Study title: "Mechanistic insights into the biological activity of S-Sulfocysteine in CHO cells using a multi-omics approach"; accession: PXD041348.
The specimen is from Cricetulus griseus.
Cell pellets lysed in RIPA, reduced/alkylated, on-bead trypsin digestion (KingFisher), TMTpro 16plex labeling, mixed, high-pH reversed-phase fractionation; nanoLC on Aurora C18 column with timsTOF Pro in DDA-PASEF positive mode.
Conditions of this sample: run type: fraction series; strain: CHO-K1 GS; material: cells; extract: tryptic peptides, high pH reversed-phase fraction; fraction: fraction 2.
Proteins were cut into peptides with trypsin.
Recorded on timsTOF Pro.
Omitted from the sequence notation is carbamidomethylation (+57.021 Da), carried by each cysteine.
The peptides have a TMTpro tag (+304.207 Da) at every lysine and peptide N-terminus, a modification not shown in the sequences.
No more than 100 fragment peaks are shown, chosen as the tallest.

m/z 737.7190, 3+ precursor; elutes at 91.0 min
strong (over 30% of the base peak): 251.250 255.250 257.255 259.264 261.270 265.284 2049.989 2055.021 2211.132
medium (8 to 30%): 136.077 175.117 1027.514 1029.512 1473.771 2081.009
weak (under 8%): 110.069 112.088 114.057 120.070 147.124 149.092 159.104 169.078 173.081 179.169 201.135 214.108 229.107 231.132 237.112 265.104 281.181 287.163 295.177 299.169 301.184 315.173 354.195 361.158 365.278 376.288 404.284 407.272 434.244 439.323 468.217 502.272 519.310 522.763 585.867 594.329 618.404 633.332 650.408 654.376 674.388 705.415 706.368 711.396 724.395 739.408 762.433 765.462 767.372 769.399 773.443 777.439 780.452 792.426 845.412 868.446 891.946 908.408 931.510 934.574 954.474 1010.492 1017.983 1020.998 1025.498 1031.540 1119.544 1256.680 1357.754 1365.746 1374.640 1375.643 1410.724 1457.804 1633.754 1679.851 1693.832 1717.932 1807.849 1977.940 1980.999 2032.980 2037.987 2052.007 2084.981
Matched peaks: 175.117 is y_1, 502.272 is y_4, 934.574 is y_5, 1807.849 is y_12, 404.284 is b_1, 519.310 is b_2, 739.408 is b_4, 868.446 is b_5, 1010.492 is b_12-NH3++, 376.288 is a_1, 654.376 is a_3, 711.396 is a_4, 2211.132 is parent, 112.088 is imm R-NH3, 136.077 is imm Y
Proposed peptide: VDYGEYMDKNNVR [fairly high, 90%]
Error: +2.9 ppm; Observed mass: 2210.135 Da